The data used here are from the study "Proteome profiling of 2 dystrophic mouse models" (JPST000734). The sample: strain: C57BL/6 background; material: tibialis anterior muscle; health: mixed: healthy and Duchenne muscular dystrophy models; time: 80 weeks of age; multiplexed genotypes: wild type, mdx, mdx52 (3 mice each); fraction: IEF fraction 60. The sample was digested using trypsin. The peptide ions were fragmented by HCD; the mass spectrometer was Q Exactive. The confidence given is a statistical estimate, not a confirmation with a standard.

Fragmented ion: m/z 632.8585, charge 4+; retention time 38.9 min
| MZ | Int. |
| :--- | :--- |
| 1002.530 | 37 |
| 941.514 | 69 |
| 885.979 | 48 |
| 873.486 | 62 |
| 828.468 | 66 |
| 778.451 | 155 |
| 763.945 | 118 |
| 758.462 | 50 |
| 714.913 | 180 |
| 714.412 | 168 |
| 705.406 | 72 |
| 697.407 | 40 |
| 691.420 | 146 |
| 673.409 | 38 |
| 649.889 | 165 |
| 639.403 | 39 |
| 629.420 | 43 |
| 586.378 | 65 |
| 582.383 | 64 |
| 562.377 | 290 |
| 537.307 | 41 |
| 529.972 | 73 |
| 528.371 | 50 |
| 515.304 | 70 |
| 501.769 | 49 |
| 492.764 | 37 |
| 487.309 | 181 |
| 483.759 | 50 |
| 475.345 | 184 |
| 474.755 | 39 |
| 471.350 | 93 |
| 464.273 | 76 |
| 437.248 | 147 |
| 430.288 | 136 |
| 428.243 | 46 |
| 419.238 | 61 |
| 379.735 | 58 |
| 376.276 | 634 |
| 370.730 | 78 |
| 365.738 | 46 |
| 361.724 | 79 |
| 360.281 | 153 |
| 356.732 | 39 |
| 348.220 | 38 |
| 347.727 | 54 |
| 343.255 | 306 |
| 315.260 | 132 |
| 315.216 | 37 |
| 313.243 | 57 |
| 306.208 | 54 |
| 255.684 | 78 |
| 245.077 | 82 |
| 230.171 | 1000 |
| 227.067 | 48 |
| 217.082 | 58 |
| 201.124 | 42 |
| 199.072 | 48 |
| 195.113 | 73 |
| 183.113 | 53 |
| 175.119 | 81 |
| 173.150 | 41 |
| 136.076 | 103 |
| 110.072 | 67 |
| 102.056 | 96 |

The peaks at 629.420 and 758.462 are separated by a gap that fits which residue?
For a gap of 129.042, the match is glutamate (E), with residue mass 129.043.

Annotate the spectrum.
376.276 y1, 475.345 y2, 562.377 y3, 691.420 y4, 778.451 y5, 941.514 y6, 649.889 y7++, 714.412 y8++, 763.945 y9++, 828.468 y10++, 885.979 y11++, 471.350 b2, 528.371 b3, 629.420 b4, 315.216 b4++, 758.462 b5, 379.735 b5++, 873.486 b6, 437.248 b6++, 1002.530 b7, 501.769 b7++, 529.972 b10+++, 673.409 y4-H2O, 705.406 y8-H2O++, 255.684 b3-H2O++, 306.208 b4-H2O++, 370.730 b5-H2O++, 428.243 b6-H2O++, 492.764 b7-H2O++, 199.072 SE-H2O internal, 217.082 SE internal, 227.067 ED-H2O internal, 245.077 ED internal, 487.309 EK[TMT6plex] internal, 586.378 VEK[TMT6plex] internal, 102.056 Imm-E, 136.076 Imm-Y, 230.171 cleaved tag, 714.913 y8++ isotope

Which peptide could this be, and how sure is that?
LK[TMT6plex]GTEDEVEK[TMT6plex]YSESVK[TMT6plex] (confidence 0.99)

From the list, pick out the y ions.
y1, y2, y3, y4, y5, y6, y7, y8, y9, y10 and y11.